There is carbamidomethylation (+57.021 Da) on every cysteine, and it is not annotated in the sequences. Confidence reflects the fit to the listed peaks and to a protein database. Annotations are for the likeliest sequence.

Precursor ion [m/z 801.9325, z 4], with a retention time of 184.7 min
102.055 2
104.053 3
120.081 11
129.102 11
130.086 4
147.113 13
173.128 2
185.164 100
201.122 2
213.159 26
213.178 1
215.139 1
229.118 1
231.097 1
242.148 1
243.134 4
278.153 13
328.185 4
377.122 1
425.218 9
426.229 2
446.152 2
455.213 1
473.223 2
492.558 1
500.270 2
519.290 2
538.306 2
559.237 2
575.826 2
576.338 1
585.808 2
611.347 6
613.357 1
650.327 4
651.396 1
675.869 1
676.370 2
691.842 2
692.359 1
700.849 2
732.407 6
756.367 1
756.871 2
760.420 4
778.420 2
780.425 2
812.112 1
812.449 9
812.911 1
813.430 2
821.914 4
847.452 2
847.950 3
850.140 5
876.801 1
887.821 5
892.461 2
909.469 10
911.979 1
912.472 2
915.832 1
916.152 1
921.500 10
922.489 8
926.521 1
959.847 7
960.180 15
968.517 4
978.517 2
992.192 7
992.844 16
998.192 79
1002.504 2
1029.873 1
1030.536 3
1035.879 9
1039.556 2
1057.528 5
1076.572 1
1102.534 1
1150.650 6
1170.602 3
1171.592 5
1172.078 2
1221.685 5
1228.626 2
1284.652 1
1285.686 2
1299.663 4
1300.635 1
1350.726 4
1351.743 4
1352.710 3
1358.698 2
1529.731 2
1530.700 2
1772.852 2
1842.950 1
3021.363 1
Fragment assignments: 102.055 -> imm E, 104.053 -> imm M, 120.081 -> imm F, 129.102 -> y1-H2O, 130.086 -> y1-NH3, 147.113 -> y1, 185.164 -> a2, 201.122 -> int. ID-CO, 213.159 -> b2, 215.139 -> int. IT, 229.118 -> int. ID, 231.097 -> int. ET, 242.148 -> int. LQ, 243.134 -> int. LE, 278.153 -> y2, 328.185 -> b3, 425.218 -> y3, 446.152 -> int. DDTN, 473.223 -> int. LETE, 500.270 -> int. LKEE, 519.290 -> y8^2, 538.306 -> y4, 575.826 -> y9^2, 611.347 -> y10^2, 651.396 -> y5, 675.869 -> y11^2, 676.370 -> y11^2 isotope, 732.407 -> y12^2, 778.420 -> y19^3, 780.425 -> y6, 812.112 -> y20^3, 847.452 -> y14^2, 847.950 -> y14^2 isotope, 887.821 -> y22^3, 909.469 -> y7, 911.979 -> y15^2, 921.500 -> y23^3, 959.847 -> y24^3, 960.180 -> y24^3 isotope, 968.517 -> y16^2, 998.192 -> y25^3, 1035.879 -> y26^3, 1150.650 -> y9, 1221.685 -> y10, 1350.726 -> y11
Proposed peptide: VIDDTNITRLQLETEIEALKEELLFMK
How sure: very strong
Modifications: none
Molecular formula: C142H238N34O47S
Precursor mass error: +0.3 ppm
Source protein: Keratin, type I cytoskeletal 18 (KRT18, P05783)
Location: 188-214
Taxon: Homo sapiens
Residues the ladder does not order: N6-I7, R9-Q11, T14-E15

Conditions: Source species: Homo sapiens. UPS1 standard protein mixture spiked at 100, 300 or 600 fmol; shotgun LC-MS/MS on a Q Exactive. Recorded for this sample: material: UPS1 protein standard spike-in; dose: 100 fmol UPS1; method: Q Exactive shotgun LC-MS/MS. Digestion protease: trypsin. Fragment ions were generated by HCD.